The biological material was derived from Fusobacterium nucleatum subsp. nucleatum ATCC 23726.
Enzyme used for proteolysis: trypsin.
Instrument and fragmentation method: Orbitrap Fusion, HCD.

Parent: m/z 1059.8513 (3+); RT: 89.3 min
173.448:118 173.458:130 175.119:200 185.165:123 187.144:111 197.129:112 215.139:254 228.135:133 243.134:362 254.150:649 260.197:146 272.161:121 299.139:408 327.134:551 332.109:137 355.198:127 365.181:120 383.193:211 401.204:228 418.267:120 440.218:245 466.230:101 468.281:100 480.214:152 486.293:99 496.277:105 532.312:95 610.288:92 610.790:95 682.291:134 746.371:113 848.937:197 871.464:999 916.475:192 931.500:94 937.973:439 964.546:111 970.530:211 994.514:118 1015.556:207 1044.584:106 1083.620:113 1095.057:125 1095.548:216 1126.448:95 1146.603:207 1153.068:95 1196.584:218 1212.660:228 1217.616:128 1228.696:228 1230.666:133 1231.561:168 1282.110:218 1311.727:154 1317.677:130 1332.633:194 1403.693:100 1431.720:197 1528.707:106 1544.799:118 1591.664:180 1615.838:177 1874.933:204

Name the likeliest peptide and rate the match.
GTIELTGDSDSNIGMAALNSGEIRNENGTIK
ID confidence: 0.99

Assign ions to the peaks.
260.197: y2+ +IK, 418.267: y4+ +GT, 532.312: y5+ +N, 931.500: y8+ +RNE, 1044.584: y9+ +I, 1317.677: y12+ +SGE, 1431.720: y13+ +N, 1544.799: y14+ +L, 1615.838: y15+ +A, 1874.933: y18+ +GMA, 937.973: y18++, 994.514: y19++ +I, 1095.057: y21++ +SN, 1282.110: y25++, 1332.633: y26++ +T, 272.161: b3+ +GTI, 401.204: b4+ +E, 254.150: b3-H2O+, 383.193: b4-H2O+, 496.277: b5-H2O+